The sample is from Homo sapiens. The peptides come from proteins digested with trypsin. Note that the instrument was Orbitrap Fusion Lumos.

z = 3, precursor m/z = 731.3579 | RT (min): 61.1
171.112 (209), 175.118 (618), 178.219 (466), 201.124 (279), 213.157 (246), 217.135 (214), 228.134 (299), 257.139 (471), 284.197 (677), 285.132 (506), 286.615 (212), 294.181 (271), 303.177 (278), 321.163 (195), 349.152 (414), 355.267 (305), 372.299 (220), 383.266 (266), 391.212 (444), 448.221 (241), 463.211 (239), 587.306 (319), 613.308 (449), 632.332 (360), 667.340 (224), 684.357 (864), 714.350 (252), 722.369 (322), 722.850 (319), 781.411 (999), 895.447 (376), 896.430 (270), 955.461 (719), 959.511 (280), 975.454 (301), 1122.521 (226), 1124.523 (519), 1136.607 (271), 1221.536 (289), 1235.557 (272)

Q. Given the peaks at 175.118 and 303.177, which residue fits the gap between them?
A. A residue mass of 128.059, that of glutamine (Q), matches the observed gap of 128.059.

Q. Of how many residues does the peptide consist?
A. Residue count: 18.

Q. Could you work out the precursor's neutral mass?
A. 2191.052 Da, calculated as (m/z − 1.00728) × 3.

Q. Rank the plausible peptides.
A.
1. HFTVQINDINDNPPHFQR	99%

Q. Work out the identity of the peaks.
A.
781.411: y(6)
684.357: y(5)
955.461: b(8)
175.118: y(1)
1124.523: y(9)
285.132: b(2)
257.139: a(2)
613.308: b(5)
391.212: y(6)²⁺
895.447: y(7)
587.306: y(4)
228.134: internal-VQ
201.124: internal-TV
303.177: y(2)

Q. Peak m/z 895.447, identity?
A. m/z: 895.447 | Ion: y(7) | Description: the last 7 residues (NPPHFQR), charge 1+

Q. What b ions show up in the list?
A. b2, b5 and b8.